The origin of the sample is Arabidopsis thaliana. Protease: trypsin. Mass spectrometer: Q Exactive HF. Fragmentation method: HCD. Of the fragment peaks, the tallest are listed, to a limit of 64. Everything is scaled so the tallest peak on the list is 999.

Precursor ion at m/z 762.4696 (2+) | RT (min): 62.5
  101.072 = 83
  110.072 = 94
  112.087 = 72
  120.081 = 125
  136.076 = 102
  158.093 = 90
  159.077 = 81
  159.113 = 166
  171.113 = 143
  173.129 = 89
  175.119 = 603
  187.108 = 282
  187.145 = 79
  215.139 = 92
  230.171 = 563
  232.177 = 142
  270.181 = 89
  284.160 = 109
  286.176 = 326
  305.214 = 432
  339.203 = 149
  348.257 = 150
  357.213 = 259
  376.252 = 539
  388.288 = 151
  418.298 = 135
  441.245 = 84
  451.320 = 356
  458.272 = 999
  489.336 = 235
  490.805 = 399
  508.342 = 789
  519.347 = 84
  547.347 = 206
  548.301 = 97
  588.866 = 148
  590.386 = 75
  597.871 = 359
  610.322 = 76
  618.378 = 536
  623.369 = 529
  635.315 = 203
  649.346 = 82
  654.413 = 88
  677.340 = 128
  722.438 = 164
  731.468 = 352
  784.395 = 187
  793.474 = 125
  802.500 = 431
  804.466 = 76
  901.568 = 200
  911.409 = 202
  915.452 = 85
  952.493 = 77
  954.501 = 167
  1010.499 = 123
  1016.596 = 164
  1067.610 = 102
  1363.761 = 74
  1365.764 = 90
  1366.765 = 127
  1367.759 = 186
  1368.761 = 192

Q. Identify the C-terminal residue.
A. K = lysine.

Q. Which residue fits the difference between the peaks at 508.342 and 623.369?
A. The distance between the peaks is 115.027, which fits the residue mass of asparagine (N) with deamidation, 115.027.

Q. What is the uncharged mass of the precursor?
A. First m/z − 1.00728, then × 2: 1522.925 Da.

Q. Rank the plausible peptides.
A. (tmtpro)-ALELAVN(deam)GK(tmtpro) (prob. 99%)

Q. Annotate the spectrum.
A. [(305.214, "cleaved tag"), (348.257, "a1"), (376.252, "b1"), (451.320, "y1"), (489.336, "b2"), (508.342, "y2"), (590.386, "a3"), (618.378, "b3"), (623.369, "y3"), (722.438, "y4"), (731.468, "b4"), (793.474, "y5"), (802.500, "b5"), (901.568, "b6"), (1016.596, "b7")]

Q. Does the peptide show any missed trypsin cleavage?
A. No.

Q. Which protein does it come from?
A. Eukaryotic translation initiation factor 3 subunit M (AT9943_LOCUS19229, A0A7G2F7U5), residues 152 to 160; the same sequence is also encoded elsewhere (other genes: 2).

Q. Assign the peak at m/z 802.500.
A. Ion b5 is the peak at m/z 802.500: the first 5 residues (ALELA), charge 1+.